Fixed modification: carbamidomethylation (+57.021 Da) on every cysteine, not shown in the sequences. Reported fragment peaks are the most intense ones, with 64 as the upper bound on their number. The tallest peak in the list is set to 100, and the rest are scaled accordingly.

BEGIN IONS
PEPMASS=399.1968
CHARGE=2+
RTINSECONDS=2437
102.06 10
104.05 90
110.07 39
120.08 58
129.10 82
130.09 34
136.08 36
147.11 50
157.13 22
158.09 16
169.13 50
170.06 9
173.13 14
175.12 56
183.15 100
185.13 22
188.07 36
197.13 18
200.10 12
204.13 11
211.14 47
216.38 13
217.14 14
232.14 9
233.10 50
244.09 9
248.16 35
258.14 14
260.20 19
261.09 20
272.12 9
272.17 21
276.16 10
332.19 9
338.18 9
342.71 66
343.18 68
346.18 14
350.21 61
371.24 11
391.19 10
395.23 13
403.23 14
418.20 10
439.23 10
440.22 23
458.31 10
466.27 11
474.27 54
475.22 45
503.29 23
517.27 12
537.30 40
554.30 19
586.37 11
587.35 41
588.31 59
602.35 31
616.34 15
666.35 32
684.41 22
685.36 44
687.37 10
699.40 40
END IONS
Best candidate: MEAAFTK [very high]
Calculated mass: 796.3789 Da; Error: +0.2 ppm; Share of listed intensity explained: 28%; Bonds covered: 6 of 6; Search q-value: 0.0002; From protein: Calmodulin-regulated spectrin-associated protein 2 (CAMSAP2, Q08AD1); Residues: 782-788; Species: Homo sapiens; Residues the ladder does not order: none
Identified fragments: immonium E 102.06, immonium M 104.05, immonium F 120.08, y_1-H2O 129.10, y_1-NH3 130.09, y_1 147.11, a_2 233.10, y_2 248.16, b_2 261.09, int. EAA 272.12, y_3 395.23, y_4 466.27, y_5 537.30, y_6 666.35
Probably co-isolated: LPLAAQGK (2+), giving y_2 204.13, b_2 211.14, y_3 332.19, y_4 403.23, y_5 474.27, y_6 587.35, y_7 684.41

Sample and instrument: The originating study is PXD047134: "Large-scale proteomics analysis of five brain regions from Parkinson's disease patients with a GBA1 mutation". Species: Homo sapiens. The protease used was trypsin. Which instrument and fragmentation? Q Exactive HF and HCD.